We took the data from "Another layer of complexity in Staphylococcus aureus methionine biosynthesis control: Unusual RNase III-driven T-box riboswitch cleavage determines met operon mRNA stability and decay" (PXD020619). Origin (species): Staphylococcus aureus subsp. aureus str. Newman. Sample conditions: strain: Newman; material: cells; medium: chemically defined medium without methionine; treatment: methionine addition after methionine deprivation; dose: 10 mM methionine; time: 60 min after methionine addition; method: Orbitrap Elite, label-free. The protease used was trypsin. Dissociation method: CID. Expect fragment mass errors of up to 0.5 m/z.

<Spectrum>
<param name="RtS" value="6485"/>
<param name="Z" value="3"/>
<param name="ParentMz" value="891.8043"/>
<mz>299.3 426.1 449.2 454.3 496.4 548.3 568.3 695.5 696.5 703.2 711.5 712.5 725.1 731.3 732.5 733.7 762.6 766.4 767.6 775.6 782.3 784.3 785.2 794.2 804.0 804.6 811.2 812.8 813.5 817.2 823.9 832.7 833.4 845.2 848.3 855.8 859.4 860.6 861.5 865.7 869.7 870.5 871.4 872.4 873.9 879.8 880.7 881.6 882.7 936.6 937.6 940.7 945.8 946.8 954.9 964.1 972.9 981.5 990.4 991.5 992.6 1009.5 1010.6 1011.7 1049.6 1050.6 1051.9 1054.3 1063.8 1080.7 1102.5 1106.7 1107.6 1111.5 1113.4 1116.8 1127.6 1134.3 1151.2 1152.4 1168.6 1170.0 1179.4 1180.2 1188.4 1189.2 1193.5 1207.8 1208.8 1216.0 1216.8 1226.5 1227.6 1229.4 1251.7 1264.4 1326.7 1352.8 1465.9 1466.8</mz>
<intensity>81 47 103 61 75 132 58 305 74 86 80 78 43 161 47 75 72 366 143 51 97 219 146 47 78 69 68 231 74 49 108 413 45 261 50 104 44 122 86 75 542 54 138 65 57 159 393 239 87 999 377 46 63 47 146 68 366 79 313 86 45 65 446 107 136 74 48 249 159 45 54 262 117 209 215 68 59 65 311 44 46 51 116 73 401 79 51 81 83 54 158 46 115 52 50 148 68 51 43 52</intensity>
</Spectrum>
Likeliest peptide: [Carbamidomethyl]-IKPGDTIVEPTSGNTGIGLAFVC[Carbamidomethyl]AAK
How sure: about even, 55%
Runners-up: IK[Carbamidomethyl]PGDTIVEPTSGNTGIGLAFVC[Carbamidomethyl]AAK (less likely, 20%); IKPGD[Carbamidomethyl]TIVEPTSGNTGIGLAFVC[Carbamidomethyl]AAK (less likely, 5%)
Precursor neutral mass: 2672.391 Da
Annotation, taking the likeliest candidate: [(449.2, "y4"), (548.3, "y5"), (695.5, "y6"), (766.4, "y7"), (936.6, "y9"), (1049.6, "y10"), (1106.7, "y11"), (1207.8, "y12"), (1465.9, "y15"), (832.7, "y17^2"), (1111.5, "y22^2"), (1188.4, "y24^2"), (299.3, "b2"), (568.3, "b5"), (1010.6, "b9"), (1208.8, "b11"), (1352.8, "b13"), (1466.8, "b14"), (812.8, "b16^2"), (869.7, "b17^2"), (954.9, "b19^2"), (990.4, "b20^2"), (1063.8, "b21^2"), (1113.4, "b22^2"), (1264.4, "b25^2"), (1179.4, "y24-18^2"), (860.6, "b17-18^2"), (784.3, "y16^2 or b15^2"), (696.5, "y6 13C"), (767.6, "y7 13C"), (937.6, "y9 13C"), (1011.7, "b9 13C"), (1050.6, "y10 13C")]